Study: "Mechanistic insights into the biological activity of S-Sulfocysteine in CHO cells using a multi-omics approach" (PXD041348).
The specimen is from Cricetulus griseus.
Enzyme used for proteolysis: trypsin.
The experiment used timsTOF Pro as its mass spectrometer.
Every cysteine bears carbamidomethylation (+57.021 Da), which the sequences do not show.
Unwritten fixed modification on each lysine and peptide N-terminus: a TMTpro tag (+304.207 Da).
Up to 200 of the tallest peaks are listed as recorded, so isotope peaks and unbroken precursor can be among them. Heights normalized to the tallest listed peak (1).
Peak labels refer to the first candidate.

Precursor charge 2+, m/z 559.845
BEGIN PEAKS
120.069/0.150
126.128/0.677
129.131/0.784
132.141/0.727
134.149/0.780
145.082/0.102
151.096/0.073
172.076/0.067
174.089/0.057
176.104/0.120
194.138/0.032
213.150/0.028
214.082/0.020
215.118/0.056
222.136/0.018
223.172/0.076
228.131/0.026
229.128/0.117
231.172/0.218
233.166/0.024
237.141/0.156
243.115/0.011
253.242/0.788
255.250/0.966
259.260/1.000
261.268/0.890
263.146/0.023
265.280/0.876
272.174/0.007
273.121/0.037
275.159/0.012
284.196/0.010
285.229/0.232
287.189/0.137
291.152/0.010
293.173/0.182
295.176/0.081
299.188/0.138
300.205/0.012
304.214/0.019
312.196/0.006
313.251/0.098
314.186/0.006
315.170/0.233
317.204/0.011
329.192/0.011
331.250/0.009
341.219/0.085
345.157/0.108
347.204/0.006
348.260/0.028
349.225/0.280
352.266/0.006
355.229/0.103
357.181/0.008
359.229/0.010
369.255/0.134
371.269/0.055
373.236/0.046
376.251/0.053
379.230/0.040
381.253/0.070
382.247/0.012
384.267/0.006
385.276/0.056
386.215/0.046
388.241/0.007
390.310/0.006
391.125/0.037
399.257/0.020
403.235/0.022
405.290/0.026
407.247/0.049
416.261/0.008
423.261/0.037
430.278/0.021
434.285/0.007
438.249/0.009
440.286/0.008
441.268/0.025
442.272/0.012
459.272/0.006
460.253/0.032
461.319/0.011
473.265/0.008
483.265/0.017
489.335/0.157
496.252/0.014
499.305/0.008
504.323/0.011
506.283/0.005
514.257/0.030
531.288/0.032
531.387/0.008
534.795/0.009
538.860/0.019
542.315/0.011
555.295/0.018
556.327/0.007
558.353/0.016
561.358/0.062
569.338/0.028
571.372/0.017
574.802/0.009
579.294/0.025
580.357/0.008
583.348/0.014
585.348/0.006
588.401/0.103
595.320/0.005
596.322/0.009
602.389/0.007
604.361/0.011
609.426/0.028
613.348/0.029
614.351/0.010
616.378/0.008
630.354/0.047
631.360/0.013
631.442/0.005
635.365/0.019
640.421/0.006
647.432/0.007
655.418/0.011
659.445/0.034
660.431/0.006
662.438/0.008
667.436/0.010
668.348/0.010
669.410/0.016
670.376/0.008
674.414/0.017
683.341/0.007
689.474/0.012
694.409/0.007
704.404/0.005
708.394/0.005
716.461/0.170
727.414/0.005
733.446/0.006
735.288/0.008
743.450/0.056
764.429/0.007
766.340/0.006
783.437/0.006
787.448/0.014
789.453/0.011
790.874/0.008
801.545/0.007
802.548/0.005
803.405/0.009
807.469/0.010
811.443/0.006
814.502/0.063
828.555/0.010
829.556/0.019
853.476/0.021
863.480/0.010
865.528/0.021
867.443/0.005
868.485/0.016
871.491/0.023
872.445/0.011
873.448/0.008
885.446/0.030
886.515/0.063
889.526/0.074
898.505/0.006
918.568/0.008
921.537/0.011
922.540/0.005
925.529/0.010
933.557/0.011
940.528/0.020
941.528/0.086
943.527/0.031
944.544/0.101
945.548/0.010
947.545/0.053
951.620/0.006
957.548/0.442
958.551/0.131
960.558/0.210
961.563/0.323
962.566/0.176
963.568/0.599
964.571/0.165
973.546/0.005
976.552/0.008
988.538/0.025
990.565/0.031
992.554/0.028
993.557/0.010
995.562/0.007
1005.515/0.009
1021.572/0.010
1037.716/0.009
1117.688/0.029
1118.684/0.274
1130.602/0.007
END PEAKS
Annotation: y3 +IDR at 403.235, y4 +G at 460.253, y5 +A at 531.288, y6 +V at 630.354, y7 +L at 743.450, b1 +A at 376.251, b2 +L at 489.335, b3 +V at 588.401, b4 +A at 659.445, b5 +G at 716.461, b6 +I at 829.556, y2-NH3 at 273.121, y5-NH3 at 514.257, a1 at 348.260, a4 at 631.442, parent at 1118.684, tag reporter at 126.128, tag reporter at 129.131, tag reporter at 132.141, tag reporter at 134.149, y6 13C at 631.360
Proposed peptide: ALVAGIDR, probability 75%
Observed mass: 1117.675 Da